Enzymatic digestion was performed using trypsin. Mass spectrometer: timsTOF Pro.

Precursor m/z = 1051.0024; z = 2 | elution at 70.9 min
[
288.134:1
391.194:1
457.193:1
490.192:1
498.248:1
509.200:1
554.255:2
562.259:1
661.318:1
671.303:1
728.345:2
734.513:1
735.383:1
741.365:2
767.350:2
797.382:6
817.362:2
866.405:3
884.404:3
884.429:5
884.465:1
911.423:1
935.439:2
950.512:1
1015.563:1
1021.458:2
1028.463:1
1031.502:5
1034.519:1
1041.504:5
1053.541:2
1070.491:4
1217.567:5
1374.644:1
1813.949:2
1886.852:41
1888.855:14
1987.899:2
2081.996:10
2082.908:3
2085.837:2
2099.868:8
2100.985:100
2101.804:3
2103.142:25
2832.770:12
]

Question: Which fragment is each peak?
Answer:
ion	m/z
y3	391.194
y4	554.255
y7	797.382
y8	884.404
y9	1070.491
y17	1886.852
y18	1987.899
b7	728.345
b9	884.429
b10	1031.502
b11	1217.567
y8-H2O	866.405
b8-H2O	767.350
prec	2100.985
int(TPEE)	457.193

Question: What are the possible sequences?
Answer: LTPEEGTGVFWSGSVYSER, confident, 99%

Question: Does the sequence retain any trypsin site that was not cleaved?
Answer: No missed sites.

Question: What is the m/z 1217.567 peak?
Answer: It is b11 at m/z 1217.567: the first 11 residues (LTPEEGTGVFW), charge 1+.

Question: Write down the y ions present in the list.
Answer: y3, y4, y7, y8, y9, y17 and y18.

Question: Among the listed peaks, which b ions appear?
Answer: b7, b9, b10 and b11.